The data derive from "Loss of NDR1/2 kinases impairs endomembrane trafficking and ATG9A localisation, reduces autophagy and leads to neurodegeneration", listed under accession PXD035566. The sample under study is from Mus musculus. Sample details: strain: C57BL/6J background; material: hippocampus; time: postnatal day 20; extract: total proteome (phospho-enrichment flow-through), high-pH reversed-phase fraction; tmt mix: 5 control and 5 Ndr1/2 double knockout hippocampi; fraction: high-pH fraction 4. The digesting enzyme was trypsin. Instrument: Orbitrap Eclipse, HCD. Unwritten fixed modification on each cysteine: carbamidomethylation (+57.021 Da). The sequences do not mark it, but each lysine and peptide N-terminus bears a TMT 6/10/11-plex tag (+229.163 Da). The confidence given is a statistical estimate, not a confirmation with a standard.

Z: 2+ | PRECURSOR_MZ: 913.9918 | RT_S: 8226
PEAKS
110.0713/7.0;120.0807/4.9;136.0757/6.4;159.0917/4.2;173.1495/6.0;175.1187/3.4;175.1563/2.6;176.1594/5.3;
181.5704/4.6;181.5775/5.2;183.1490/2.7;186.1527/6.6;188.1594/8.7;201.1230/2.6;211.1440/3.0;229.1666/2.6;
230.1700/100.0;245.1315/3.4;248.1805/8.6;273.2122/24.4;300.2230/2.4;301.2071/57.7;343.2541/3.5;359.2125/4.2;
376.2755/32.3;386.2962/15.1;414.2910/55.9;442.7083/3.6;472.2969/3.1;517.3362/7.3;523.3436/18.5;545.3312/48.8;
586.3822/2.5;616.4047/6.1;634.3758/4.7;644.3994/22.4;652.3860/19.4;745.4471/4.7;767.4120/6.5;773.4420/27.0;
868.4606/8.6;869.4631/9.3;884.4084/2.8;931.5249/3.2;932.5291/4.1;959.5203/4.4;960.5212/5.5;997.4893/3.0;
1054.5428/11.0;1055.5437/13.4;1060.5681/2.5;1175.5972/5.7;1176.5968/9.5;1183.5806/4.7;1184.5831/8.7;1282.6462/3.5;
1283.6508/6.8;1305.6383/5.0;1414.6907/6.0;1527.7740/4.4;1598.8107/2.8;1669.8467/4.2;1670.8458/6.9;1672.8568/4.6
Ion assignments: 230.1700 (intact tag), 301.2071 (b1), 414.2910 (b2), 545.3312 (b3), 376.2755 (y1), 773.4420 (b5), 273.2122 (a1), 644.3994 (b4), 652.3860 (y3), 523.3436 (y2), 386.2962 (a2), 1055.5437 (y6 isotope), 1054.5428 (y6), 869.4631 (y5 isotope), 868.4606 (y5), 517.3362 (a3), 767.4120 (y4), 616.4047 (a4), 1175.5972 (b8), 120.0807 (imm. F), 634.3758 (y3-H2O), 745.4471 (a5), 1183.5806 (y7), 959.5203 (b6), 159.0917 (imm. W), 1282.6462 (y8), 245.1315 (internal-LM), 931.5249 (a6), 1060.5681 (b7)
Best candidate: ALMVEWTDEFK (prob. 0.99)
Explained intensity: 76%
Cleavages seen: 10 of 10
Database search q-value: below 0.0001
Taxon: Mus musculus
Order taken from the database: none